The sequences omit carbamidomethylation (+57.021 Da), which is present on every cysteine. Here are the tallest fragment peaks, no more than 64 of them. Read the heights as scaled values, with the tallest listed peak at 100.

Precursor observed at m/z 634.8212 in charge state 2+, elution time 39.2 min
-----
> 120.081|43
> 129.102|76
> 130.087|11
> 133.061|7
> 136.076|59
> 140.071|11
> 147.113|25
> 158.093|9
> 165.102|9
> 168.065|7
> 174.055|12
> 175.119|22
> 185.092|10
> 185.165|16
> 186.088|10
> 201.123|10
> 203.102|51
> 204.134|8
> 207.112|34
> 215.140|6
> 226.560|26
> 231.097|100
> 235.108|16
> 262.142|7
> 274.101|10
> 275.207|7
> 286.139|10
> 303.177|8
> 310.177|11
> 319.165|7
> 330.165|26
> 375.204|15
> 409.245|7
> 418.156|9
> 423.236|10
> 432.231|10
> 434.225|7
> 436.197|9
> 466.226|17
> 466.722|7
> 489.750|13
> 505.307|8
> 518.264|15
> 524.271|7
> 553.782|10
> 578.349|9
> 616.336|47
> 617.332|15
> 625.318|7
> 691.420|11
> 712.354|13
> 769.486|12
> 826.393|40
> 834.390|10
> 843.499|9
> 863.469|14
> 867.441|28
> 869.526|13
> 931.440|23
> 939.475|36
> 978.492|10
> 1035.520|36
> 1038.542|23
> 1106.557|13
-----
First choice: TEVINSTDVYK (0.99)
Modifications: none; Formula: C55H89N13O21; Calculated mass: 1267.6296 Da; Intensity explained: 43%; Bond coverage: 9 of 10; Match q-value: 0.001; Precursor neutral mass: 1267.628 Da; Order taken from the database: T1-E2
Assignments:
-----
> 120.081|43 unknown
> 129.102|76 y1-H2O
> 130.087|11 y1-NH3
> 133.061|7 unknown
> 136.076|59 imm Y
> 140.071|11 unknown
> 147.113|25 y1
> 158.093|9 unknown
> 165.102|9 unknown
> 168.065|7 unknown
> 174.055|12 unknown
> 175.119|22 unknown
> 185.092|10 unknown
> 185.165|16 unknown
> 186.088|10 unknown
> 201.123|10 unknown
> 203.102|51 a2
> 204.134|8 unknown
> 207.112|34 unknown
> 215.140|6 unknown
> 226.560|26 unknown
> 231.097|100 b2
> 235.108|16 unknown
> 262.142|7 unknown
> 274.101|10 unknown
> 275.207|7 unknown
> 286.139|10 unknown
> 303.177|8 unknown
> 310.177|11 y2
> 319.165|7 unknown
> 330.165|26 b3
> 375.204|15 unknown
> 409.245|7 y3
> 418.156|9 int NSTD
> 423.236|10 unknown
> 432.231|10 unknown
> 434.225|7 unknown
> 436.197|9 unknown
> 466.226|17 unknown
> 466.722|7 unknown
> 489.750|13 unknown
> 505.307|8 unknown
> 518.264|15 unknown
> 524.271|7 y4
> 553.782|10 unknown
> 578.349|9 unknown
> 616.336|47 unknown
> 617.332|15 unknown
> 625.318|7 y5
> 691.420|11 unknown
> 712.354|13 y6
> 769.486|12 unknown
> 826.393|40 y7
> 834.390|10 unknown
> 843.499|9 unknown
> 863.469|14 unknown
> 867.441|28 unknown
> 869.526|13 unknown
> 931.440|23 unknown
> 939.475|36 y8
> 978.492|10 unknown
> 1035.520|36 unknown
> 1038.542|23 y9
> 1106.557|13 unknown
-----

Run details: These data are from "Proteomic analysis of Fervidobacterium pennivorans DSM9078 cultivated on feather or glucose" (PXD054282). Source organism: Fervidobacterium pennivorans DSM 9078. Cleaved with trypsin. The experiment used Orbitrap Exploris 480 as its mass spectrometer.